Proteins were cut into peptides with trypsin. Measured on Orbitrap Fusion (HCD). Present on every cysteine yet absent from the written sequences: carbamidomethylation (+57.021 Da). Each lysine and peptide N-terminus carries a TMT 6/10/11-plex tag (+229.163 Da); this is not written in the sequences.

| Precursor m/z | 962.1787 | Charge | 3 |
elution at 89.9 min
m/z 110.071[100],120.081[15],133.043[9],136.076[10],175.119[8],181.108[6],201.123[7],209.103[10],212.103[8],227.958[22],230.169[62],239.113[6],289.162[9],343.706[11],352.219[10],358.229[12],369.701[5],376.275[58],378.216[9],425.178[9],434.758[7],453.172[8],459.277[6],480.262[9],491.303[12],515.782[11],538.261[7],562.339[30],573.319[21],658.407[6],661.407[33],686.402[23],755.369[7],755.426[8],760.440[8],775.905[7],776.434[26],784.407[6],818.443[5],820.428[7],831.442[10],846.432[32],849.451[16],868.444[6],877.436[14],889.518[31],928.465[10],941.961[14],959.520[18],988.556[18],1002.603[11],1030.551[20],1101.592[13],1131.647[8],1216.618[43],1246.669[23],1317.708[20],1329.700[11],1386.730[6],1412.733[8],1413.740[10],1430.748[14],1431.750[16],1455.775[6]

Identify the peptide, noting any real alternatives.
1. QTNLCLAADLTHADEILDVADK, 99%

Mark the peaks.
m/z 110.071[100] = imm. H,120.081[15] = unknown,133.043[9] = imm. C(cam),136.076[10] = unknown,175.119[8] = unknown,181.108[6] = int(HA-CO),201.123[7] = unknown,209.103[10] = int(HA),212.103[8] = unknown,227.958[22] = unknown,230.169[62] = whole tag,239.113[6] = int(TH),289.162[9] = unknown,343.706[11] = unknown,352.219[10] = unknown,358.229[12] = b1+,369.701[5] = unknown,376.275[58] = y1+,378.216[9] = unknown,425.178[9] = int(THAD),434.758[7] = unknown,453.172[8] = int(HADE),459.277[6] = b2+,480.262[9] = unknown,491.303[12] = y2+,515.782[11] = unknown,538.261[7] = unknown,562.339[30] = y3+,573.319[21] = b3+,658.407[6] = a4+,661.407[33] = y4+,686.402[23] = b4+,755.369[7] = unknown,755.426[8] = unknown,760.440[8] = unknown,775.905[7] = unknown,776.434[26] = y5+,784.407[6] = b12++,818.443[5] = a5+,820.428[7] = unknown,831.442[10] = unknown,846.432[32] = b5+,849.451[16] = unknown,868.444[6] = unknown,877.436[14] = b14++,889.518[31] = y6+,928.465[10] = unknown,941.961[14] = b15++,959.520[18] = b6+,988.556[18] = unknown,1002.603[11] = y7+,1030.551[20] = b7+,1101.592[13] = b8+,1131.647[8] = y8+,1216.618[43] = b9+,1246.669[23] = y9+,1317.708[20] = y10+,1329.700[11] = b10+,1386.730[6] = unknown,1412.733[8] = b11-H2O+,1413.740[10] = b11-H2O+ isotope,1430.748[14] = b11+,1431.750[16] = b11+ isotope,1455.775[6] = unknown

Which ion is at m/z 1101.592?
It is b8+ at m/z 1101.592: the first 8 residues (QTNLCLAA), charge 1+.

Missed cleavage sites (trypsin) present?
The peptide contains none.